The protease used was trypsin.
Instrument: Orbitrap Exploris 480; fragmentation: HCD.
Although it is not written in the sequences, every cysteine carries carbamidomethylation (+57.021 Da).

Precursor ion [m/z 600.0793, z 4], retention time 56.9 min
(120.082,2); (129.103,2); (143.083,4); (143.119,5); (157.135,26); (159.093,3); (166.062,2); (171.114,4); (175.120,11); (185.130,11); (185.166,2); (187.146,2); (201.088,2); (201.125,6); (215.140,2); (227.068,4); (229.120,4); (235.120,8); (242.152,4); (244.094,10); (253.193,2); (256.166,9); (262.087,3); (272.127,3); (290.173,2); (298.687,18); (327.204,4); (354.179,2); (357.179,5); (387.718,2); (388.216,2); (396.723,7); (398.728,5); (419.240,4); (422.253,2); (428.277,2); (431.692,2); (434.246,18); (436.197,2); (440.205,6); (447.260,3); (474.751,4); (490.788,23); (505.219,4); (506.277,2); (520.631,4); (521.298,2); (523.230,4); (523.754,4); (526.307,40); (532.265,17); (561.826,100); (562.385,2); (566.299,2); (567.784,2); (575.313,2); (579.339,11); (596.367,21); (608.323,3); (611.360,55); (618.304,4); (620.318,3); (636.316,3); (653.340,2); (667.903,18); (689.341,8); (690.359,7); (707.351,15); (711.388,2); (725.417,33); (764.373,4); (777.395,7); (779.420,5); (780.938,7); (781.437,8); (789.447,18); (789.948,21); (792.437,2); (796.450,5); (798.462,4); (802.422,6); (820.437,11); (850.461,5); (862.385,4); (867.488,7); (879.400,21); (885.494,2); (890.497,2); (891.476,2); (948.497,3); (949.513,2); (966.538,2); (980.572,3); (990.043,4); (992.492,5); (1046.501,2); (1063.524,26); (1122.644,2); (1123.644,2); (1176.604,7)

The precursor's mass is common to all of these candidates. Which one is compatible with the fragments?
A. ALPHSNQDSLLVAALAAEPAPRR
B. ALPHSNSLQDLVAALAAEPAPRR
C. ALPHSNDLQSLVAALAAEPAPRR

Choice B (ALPHSNSLQDLVAALAAEPAPRR).

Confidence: very high
Labelled peaks: int(AA) 143.083 | int(VA-CO) 143.119 | a2 157.135 | int(VA) 171.114 | y1 175.120 | b2 185.130 | int(AE) 201.088 | int(SL) 201.125 | int(DL) 229.120 | int(PH) 235.120 | int(LQ) 242.152 | int(QD) 244.094 | int(AAL) 256.166 | int(AAE) 272.127 | y5-NH3^2 290.173 | y5^2 298.687 | int(AALA) 327.204 | b7^2 354.179 | int(LQD) 357.179 | y7^2 398.728 | b4 419.240 | int(PAPR) 422.253 | y3 428.277 | y8^2 434.246 | int(PHSN) 436.197 | b9^2 474.751 | y9^2 490.788 | b5 506.277 | int(PHSNS) 523.230 | b10-NH3^2 523.754 | y10^2 526.307 | b10^2 532.265 | y11^2 561.826 | y5-NH3 579.339 | y5 596.367 | y12^2 611.360 | b6 620.318 | int(PHSNSL) 636.316 | y13^2 667.903 | b7-H2O 689.341 | b7 707.351 | y6 725.417 | y7-NH3 779.420 | y15-NH3^2 780.938 | y15-NH3^2 iso1 781.437 | y15^2 789.447 | y15^2 iso1 789.948 | b16-H2O^2 792.437 | y7 796.450 | b8-H2O 802.422 | b8 820.437 | y8-NH3 850.461 | y8 867.488 | b9 948.497 | y9 980.572 | y19^2 990.043 | b10-NH3 1046.501 | b10 1063.524 | y11 1122.644 | y11 iso1 1123.644 | b11 1176.604